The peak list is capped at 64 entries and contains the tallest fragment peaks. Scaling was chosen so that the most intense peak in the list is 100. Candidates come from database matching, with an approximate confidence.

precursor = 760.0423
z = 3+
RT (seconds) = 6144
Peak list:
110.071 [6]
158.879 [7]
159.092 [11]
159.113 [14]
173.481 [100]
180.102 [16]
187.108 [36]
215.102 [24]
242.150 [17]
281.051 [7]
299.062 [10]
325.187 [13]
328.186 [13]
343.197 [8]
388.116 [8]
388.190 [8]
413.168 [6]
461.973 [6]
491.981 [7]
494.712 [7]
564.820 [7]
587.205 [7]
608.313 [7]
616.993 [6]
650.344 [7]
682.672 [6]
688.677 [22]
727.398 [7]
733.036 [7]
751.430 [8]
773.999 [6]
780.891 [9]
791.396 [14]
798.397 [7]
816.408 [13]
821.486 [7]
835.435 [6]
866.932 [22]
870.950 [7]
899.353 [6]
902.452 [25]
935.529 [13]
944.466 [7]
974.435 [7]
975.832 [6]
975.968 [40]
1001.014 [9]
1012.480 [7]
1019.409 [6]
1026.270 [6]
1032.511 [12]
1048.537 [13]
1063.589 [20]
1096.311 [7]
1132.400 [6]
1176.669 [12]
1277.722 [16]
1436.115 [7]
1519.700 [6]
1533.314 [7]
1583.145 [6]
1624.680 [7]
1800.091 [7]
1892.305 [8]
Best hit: DVLM[Oxidation]ATAFDHIGSLPM[Oxidation]ATIDK
How sure: strong
Modifications: oxidation on M4 and oxidation on M16; Elemental formula: C99H160N24O33S2; Share of listed intensity explained: 33%; Bonds covered: 8 of 20; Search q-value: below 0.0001
Interpreted peaks: 110.071 immonium H | 187.108 a2 | 215.102 b2 | 328.186 b3 | 688.677 y19+++ | 727.398 y7-CH4SO | 780.891 y14++ | 791.396 y7 | 816.408 y15++ | 866.932 y16++ | 902.452 y17++ | 975.968 y18++ | 1032.511 y19++ | 1048.537 y10
Likely co-fragmented peptide: IQTIQNAYSLLVR, 2+, precursor 759.94. Ions: 242.150 b2 | 343.197 b3 | 821.486 y7 | 935.529 y8 | 1063.589 y9 | 1176.669 y10 | 1277.722 y11

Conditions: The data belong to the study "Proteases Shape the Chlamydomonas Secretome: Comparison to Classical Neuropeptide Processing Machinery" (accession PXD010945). Species: Chlamydomonas reinhardtii. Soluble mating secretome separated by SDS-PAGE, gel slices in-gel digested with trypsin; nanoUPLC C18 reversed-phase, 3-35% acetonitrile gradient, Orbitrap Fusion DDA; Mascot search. The sample: material: soluble secretome of mating gametes; extract: SDS-PAGE gel slice, tryptic digest. Digestion: trypsin. Spectra from Orbitrap Fusion, fragmentation method HCD.